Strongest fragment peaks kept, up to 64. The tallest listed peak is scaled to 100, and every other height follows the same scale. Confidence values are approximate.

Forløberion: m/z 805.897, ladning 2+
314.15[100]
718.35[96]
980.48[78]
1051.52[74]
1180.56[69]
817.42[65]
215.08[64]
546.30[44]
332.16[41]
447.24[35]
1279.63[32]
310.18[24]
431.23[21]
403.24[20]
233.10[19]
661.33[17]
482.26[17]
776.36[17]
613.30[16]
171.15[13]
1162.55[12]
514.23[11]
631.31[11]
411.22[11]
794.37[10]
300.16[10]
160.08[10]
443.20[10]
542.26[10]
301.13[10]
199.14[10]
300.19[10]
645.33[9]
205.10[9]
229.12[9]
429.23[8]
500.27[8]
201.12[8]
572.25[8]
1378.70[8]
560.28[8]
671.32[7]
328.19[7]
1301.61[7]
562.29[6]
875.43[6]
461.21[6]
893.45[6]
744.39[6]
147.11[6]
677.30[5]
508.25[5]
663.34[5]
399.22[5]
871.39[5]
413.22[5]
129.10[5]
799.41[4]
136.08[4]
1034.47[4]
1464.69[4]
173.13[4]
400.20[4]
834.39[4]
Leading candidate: MTVVQ(deam)AYVGDVHYK (0.99)
Elemental formula: C73H111N17O22S; Calculated mass: 1609.7810 Da; Source protein: Plasma membrane calcium-transporting ATPase 2 (ATP2B2, Q01814); Protein's organism: Homo sapiens
Assigned peaks:
314.15[100] (b3-H2O)
718.35[96] (y6)
980.48[78] (y8)
1051.52[74] (y9)
1180.56[69] (y10)
817.42[65] (y7)
215.08[64] (b2-H2O)
546.30[44] (y4)
332.16[41] (b3)
447.24[35] (y3)
1279.63[32] (y11)
310.18[24] (y2)
431.23[21] (b4)
403.24[20] (a4)
233.10[19] (b2)
661.33[17] (y5)
482.26[17] (none)
776.36[17] (b7-H2O)
613.30[16] (b6-H2O)
171.15[13] (VV-CO internal)
1162.55[12] (y10-H2O)
514.23[11] (none)
631.31[11] (b6)
411.22[11] (none)
794.37[10] (b7)
300.16[10] (VQ(deam)A internal)
160.08[10] (none)
443.20[10] (none)
542.26[10] (b5-H2O)
301.13[10] (HY internal)
199.14[10] (VV internal)
300.19[10] (TVV internal)
645.33[9] (none)
205.10[9] (a2)
229.12[9] (VQ(deam) internal)
429.23[8] (none)
500.27[8] (none)
201.12[8] (TV internal)
572.25[8] (none)
1378.70[8] (y12)
560.28[8] (b5)
671.32[7] (none)
328.19[7] (VVQ(deam) internal)
1301.61[7] (none)
562.29[6] (none)
875.43[6] (b8-H2O)
461.21[6] (none)
893.45[6] (b8)
744.39[6] (none)
147.11[6] (y1)
677.30[5] (none)
508.25[5] (none)
663.34[5] (none)
399.22[5] (VVQ(deam)A internal)
871.39[5] (none)
413.22[5] (b4-H2O)
129.10[5] (y1-H2O)
799.41[4] (y7-H2O)
136.08[4] (imm. Y)
1034.47[4] (none)
1464.69[4] (b13)
173.13[4] (TV-CO internal)
400.20[4] (VHY internal)
834.39[4] (none)

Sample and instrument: Taxon: Homo sapiens. Cleaved with trypsin. Note that fragmentation was by HCD.